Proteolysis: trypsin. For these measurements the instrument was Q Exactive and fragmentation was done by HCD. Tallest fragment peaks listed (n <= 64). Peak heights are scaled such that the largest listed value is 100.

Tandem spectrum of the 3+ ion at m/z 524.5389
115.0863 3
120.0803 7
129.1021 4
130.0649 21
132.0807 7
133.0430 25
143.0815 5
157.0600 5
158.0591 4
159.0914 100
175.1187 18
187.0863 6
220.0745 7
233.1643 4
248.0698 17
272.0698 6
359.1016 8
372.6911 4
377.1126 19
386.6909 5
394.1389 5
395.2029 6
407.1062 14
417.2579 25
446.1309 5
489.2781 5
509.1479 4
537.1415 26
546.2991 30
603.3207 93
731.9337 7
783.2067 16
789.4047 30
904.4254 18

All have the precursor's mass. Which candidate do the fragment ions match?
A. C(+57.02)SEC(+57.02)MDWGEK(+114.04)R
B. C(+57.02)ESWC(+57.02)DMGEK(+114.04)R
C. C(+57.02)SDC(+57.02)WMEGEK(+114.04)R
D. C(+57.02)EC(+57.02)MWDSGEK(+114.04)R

Option A. b and y ions matched to peaks: 11 for A, 5 for B, 5 for C and 4 for D.

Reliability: confident
Peaks accounted for:
imm. W: 159.0914
y4: 603.3207
y3: 546.2991
y5: 789.4047
b4: 537.1415
a1: 133.0430
y2: 417.2579
b3: 377.1126
y6: 904.4254
y1: 175.1187
b2: 248.0698
b6: 783.2067
internal C(+57.02)MD: 407.1062
b3-H2O: 359.1016
a2: 220.0745
y5(2+): 395.2029
y5-NH3(2+): 386.6909
a4: 509.1479